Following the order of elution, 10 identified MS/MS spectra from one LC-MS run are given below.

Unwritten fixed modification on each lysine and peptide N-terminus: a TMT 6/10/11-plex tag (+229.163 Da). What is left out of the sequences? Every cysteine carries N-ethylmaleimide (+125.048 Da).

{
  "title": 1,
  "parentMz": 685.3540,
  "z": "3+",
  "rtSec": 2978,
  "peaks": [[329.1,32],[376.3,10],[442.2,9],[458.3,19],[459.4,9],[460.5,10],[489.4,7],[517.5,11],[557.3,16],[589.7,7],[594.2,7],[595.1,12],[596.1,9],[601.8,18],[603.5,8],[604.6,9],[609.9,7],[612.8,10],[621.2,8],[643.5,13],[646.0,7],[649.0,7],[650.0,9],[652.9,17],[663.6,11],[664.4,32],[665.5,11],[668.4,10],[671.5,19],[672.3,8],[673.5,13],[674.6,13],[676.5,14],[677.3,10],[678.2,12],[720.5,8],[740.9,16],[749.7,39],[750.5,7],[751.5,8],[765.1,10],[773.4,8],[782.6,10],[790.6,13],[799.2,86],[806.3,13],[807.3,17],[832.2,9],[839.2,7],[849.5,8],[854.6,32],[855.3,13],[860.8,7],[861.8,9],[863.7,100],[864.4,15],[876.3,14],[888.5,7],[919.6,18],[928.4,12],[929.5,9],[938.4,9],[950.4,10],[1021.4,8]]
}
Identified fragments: 863.7: b13^2+ | 799.2: b12^2+ | 749.7: b11^2+ | 329.1: y3 | 854.6: b13-H2O^2+ | 458.3: y4 | 919.6: b6 | 557.3: y5 | 806.3: b5 | 643.5: b4 | 603.5: b9^2+ | 1021.4: y9 | 849.5: y7
First choice: ATLQYLNGDYEVEPGR, probability 0.90
Error: +4.0 ppm

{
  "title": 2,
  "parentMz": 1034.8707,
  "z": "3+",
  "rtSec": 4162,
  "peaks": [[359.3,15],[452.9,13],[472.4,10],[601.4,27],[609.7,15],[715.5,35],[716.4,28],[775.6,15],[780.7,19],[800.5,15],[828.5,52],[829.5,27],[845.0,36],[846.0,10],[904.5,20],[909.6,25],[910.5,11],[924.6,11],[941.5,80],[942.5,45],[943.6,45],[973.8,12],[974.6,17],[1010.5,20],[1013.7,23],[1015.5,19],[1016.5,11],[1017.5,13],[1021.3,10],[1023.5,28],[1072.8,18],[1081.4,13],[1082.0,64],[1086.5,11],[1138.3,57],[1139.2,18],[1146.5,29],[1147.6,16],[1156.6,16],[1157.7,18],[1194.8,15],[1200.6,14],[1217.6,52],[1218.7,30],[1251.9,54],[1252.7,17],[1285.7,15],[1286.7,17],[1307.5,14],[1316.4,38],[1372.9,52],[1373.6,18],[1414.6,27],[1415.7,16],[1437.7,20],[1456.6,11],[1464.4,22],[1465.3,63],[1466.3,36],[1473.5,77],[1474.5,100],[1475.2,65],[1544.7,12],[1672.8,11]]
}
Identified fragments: 941.5: b6 | 1138.3: y17^2+ | 1251.9: y19^2+ | 828.5: b5 | 1217.6: y8 | 1372.9: y21^2+ | 943.6: b14^2+ | 942.5: b6 13C | 1316.4: y20^2+ | 845.0: y12^2+ | 1218.7: y8 13C | 1146.5: y7 | 601.4: b3 | 1414.6: b10 | 829.5: b5 13C | 909.6: y13^2+ | 904.5: y5 | 1010.5: b7-H2O | 1015.5: y6-H2O | 780.7: y11^2+ | 1156.6: b8 | 1415.7: b10 13C | 1147.6: y7 13C | 1285.7: b9 | 359.3: b1 | 1194.8: y18^2+ | 800.5: a5 | 775.6: y4 | 1200.6: y8-NH3 | 1081.4: y16^2+ | 452.9: y5^2+ | 973.8: y14^2+ | 1672.8: b12 | 1016.5: y6-H2O 13C | 472.4: b2
First choice: ELENLLSQEEEENVALEEENKR, probability 0.99
Error: +4.3 ppm

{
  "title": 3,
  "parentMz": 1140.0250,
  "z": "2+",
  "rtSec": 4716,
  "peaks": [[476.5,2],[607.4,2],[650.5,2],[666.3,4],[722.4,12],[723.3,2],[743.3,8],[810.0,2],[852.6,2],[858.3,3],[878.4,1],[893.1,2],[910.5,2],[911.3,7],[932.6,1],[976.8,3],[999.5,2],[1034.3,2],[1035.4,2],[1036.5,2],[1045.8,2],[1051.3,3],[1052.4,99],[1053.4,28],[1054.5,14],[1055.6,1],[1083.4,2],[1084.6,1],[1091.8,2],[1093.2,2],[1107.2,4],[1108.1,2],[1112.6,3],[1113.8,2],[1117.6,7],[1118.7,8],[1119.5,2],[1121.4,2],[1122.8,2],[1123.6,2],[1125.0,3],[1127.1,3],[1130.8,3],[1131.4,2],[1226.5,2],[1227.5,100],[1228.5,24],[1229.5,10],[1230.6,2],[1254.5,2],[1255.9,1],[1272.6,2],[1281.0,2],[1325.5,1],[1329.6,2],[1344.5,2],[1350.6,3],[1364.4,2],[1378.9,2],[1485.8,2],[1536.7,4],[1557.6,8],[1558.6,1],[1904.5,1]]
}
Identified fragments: 1227.5: b9 | 1052.4: y8 | 1053.4: y8 13C | 1228.5: b9 13C | 722.4: b4 or y11^2+ | 1557.6: y13 | 743.3: y5 | 1536.7: b12 | 1112.6: b8 | 858.3: y6 | 1034.3: y8-H2O | 999.5: b7 | 1558.6: y13 13C
First choice: FVMDGGYLDPPDNCPER, probability 0.99
Error: +5.1 ppm

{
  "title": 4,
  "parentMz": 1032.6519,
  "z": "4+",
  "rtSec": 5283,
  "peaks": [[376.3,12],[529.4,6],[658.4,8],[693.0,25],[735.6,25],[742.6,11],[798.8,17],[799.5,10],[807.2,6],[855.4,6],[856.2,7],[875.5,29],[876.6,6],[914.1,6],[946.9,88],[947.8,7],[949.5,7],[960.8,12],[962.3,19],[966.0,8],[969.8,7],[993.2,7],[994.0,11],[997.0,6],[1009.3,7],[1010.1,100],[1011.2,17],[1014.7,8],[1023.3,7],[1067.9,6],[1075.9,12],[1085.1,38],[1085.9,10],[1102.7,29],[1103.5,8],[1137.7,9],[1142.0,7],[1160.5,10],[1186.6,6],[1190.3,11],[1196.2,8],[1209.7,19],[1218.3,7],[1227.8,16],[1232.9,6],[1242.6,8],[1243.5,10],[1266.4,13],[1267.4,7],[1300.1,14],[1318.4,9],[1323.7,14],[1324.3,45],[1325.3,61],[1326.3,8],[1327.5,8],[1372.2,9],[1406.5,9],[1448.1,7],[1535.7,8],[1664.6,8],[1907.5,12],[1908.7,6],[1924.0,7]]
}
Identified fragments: 1325.3: b16-H2O^2+ | 1085.1: b19^3+ | 875.5: y6 | 1102.7: y14^2+ | 693.0: b6^2+ | 735.6: y14^3+ | 1209.7: y16^2+ | 1266.4: y17^2+ | 376.3: y1 | 742.6: b7^2+ | 1190.3: b22^3+ | 799.5: b3 | 1160.5: y15^2+ | 1372.2: y19^2+ | 966.0: b18^3+ | 1924.0: b11 | 997.0: b12-H2O^2+ | 876.6: y6 13C | 807.2: y16^3+ | 1232.9: y7
First choice: DKPLKDVIIVDSGKIEVEKPFAIAK, probability 0.99
Error: +5.4 ppm

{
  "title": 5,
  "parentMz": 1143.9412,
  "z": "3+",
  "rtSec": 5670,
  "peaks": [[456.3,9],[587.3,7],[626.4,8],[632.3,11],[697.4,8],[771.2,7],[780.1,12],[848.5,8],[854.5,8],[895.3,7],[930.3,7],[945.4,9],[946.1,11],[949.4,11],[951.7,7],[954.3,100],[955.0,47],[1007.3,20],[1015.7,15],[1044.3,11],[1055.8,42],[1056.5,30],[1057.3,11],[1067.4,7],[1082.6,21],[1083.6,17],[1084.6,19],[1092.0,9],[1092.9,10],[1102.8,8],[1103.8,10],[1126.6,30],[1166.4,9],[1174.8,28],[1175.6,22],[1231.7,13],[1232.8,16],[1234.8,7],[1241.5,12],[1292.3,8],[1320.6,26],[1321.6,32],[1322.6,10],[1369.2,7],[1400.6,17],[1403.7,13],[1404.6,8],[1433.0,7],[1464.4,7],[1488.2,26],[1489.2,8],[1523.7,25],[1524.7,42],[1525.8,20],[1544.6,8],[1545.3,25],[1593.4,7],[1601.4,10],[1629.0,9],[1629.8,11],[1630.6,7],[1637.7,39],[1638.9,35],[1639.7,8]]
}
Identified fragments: 954.3: y14^2+ | 1055.8: b14^2+ | 1637.7: b12 | 1174.8: y17^2+ | 1320.6: y10 | 1523.7: b10 | 1082.6: b7 | 1083.6: b7 13C | 1241.5: b18^2+ | 632.3: y3 | 949.4: y6 | 1092.9: y16^2+ | 456.3: b2 | 848.5: y5 | 1544.6: y23^2+ | 626.4: b4 | 854.5: b5
First choice: LIGLCIDYYDGGKDGNSLTSEQQK, probability 0.99
Error: +8.0 ppm

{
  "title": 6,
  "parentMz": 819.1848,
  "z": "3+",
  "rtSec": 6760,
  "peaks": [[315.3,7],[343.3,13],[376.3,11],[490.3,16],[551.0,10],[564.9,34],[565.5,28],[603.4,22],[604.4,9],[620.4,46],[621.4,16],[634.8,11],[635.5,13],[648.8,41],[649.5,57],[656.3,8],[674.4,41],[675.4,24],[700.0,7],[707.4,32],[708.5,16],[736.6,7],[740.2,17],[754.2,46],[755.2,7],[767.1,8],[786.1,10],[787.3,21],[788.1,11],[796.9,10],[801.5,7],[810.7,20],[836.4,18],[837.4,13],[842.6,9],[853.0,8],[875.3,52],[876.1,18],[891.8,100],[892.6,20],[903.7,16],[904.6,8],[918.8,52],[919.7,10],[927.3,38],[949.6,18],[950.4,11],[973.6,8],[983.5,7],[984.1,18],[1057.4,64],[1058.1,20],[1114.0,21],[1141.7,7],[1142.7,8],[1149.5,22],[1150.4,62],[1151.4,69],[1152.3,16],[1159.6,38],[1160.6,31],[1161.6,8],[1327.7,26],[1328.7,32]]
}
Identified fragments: 891.8: y12^2+ | 1057.4: y15^2+ | 918.8: b13^2+ | 875.3: b12^2+ | 754.2: b10^2+ | 620.4: y3 | 674.4: b4 | 648.8: b8^2+ | 927.3: y13^2+ | 1159.6: y8 | 564.9: b6^2+ | 707.4: y4 | 1160.6: y8 13C | 1327.7: y10 | 603.4: b3 | 810.7: b11^2+ | 984.1: y14^2+ | 949.6: y6 | 836.4: y5 | 490.3: b2 | 708.5: y4 13C | 621.4: y3 13C | 343.3: b1 | 837.4: y5 13C | 950.4: y6 13C | 376.3: y1 | 604.4: b3 13C | 1142.7: y8-NH3 | 315.3: a1 | 1141.7: y8-H2O | 801.5: b11-H2O^2+
First choice: IFLAPKPAPLLESPFK, probability 0.99
Error: +4.2 ppm

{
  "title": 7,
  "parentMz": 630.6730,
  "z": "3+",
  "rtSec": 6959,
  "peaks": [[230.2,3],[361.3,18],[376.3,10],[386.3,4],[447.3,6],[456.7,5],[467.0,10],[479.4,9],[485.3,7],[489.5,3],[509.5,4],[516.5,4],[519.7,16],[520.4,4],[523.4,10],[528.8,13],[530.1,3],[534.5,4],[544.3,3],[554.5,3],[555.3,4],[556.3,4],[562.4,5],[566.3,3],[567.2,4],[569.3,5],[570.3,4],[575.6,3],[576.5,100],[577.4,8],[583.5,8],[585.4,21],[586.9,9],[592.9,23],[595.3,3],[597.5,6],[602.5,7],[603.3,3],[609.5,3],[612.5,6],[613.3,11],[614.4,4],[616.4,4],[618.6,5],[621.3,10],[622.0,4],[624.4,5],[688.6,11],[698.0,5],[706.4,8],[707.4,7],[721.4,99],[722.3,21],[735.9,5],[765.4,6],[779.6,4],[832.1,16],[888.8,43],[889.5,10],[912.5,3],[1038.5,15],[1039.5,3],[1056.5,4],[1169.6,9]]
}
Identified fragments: 576.5: b9-H2O^2+ | 721.4: y7 | 722.3: y7 13C | 585.4: b9^2+ | 361.3: y7^2+ | 519.7: b8-H2O^2+ | 1038.5: b8-H2O | 528.8: b8^2+ | 1169.6: b9 | 765.4: b5 | 735.9: b12^2+ | 624.4: y6 | 1056.5: b8 | 779.6: b13^2+ | 567.2: y5 | 1039.5: b8-H2O 13C | 912.5: b6
First choice: TLSSFFGSLPGFSSAR, probability 0.90
Error: +4.5 ppm

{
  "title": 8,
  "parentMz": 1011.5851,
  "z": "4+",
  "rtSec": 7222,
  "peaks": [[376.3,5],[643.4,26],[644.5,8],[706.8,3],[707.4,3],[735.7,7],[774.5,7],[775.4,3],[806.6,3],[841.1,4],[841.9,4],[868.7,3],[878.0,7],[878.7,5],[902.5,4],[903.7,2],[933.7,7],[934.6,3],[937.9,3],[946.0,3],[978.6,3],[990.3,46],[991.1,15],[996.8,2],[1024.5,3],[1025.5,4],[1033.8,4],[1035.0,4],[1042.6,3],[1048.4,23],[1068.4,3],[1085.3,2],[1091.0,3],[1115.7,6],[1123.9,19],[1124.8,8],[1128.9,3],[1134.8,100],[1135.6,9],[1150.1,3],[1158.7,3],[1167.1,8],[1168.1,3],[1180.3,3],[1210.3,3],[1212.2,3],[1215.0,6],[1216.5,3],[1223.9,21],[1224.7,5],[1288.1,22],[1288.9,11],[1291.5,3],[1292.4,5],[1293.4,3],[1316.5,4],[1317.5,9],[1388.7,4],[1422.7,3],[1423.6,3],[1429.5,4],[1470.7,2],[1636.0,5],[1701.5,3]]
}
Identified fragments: 990.3: b18^2+ | 643.4: y4 | 1288.1: b24^2+ | 1223.9: b23^2+ | 1123.9: b21^2+ | 1167.1: b22^2+ | 644.5: y4 13C | 774.5: y5 | 933.7: b17^2+ | 376.3: y1 | 902.5: y6 | 1316.5: b25^2+ | 1429.5: b27^2+ | 841.1: b14^2+ | 775.4: y5 13C
First choice: GSLGAAGELKGPAIGGALPGISIQGPEGNLQMPGIK, probability 0.90
Error: +6.3 ppm

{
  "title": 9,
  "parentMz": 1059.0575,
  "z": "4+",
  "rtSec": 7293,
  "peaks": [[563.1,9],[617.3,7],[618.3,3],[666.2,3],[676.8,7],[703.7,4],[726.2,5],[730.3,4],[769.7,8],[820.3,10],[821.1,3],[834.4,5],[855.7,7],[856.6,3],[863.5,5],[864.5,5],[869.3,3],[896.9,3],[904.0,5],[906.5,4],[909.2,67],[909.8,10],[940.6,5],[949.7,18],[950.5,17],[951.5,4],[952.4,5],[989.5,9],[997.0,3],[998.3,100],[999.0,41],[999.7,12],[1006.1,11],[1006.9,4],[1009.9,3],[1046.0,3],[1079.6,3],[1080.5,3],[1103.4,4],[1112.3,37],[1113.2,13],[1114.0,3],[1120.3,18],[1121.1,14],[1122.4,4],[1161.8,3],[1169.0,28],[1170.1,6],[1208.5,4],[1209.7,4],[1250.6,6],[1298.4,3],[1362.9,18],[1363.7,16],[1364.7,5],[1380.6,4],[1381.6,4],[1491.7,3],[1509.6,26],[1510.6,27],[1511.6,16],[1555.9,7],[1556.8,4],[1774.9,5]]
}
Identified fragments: 998.3: y17^2+ | 909.2: y23^3+ | 1112.3: y19^2+ | 1169.0: y20^2+ or b18^2+ | 1510.6: b11 13C | 1509.6: b11 | 949.7: y16^2+ or b14^2+ | 1362.9: y23^2+ | 1120.3: b17^2+ | 1006.1: b15^2+ | 820.3: y13^2+ | 989.5: y17-H2O^2+ or y17-NH3^2+ | 563.1: y8^2+ | 769.7: y12^2+ | 855.7: y14^2+ | 863.5: b5 | 1208.5: b8 | 1380.6: b10 | 1381.6: b10 13C | 1491.7: b11-H2O | 1079.6: b7
First choice: VEYELSEEGDEPQYLDLPSTATSVNIPDLLPGRK, probability 0.99
Error: +5.4 ppm

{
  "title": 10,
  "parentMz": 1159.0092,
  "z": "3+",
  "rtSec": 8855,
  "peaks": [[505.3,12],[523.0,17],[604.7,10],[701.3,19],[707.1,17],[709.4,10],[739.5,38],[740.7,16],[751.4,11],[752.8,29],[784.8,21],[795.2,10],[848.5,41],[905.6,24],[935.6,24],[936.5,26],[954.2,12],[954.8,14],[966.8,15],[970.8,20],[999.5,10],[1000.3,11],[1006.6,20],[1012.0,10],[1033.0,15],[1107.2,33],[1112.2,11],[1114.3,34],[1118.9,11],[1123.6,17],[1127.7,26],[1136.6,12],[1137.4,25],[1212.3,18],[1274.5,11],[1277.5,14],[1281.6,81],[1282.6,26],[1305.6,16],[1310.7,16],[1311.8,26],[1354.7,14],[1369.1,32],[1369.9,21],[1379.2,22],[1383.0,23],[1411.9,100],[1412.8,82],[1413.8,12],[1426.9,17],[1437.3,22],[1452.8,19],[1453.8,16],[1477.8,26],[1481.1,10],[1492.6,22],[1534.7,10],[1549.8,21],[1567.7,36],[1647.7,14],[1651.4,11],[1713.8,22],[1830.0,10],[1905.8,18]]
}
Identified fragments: 1411.9: y11 | 1412.8: y11 13C | 1281.6: b9 | 848.5: b5 | 739.5: y7 | 1369.1: b21^2+ | 1477.8: b11 | 1282.6: b9 13C | 905.6: b6 | 1492.6: y26^2+ | 1379.2: y24^2+ | 784.8: y13^2+ | 1212.3: y21^2+ | 740.7: y7 13C | 954.8: b15^2+ | 1136.6: b8-NH3 | 1651.4: b27^2+
First choice: YVNLEGFTQPVAVFLGVPFAKPPLGSLR, probability 0.90
Error: +6.1 ppm

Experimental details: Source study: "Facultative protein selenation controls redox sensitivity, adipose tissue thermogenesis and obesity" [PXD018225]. The sample under study is from Mus musculus. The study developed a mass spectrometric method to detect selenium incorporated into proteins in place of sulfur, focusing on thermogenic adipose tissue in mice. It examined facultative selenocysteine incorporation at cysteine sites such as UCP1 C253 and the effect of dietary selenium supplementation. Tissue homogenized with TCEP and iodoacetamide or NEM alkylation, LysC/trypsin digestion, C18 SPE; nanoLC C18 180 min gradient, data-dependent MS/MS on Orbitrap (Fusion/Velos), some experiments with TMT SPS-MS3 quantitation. Digestion enzyme: trypsin. The mass spectrometer used was LTQ Orbitrap Velos, with CID as the fragmentation method. Low-resolution MS/MS; allow 0.5 m/z on fragment masses.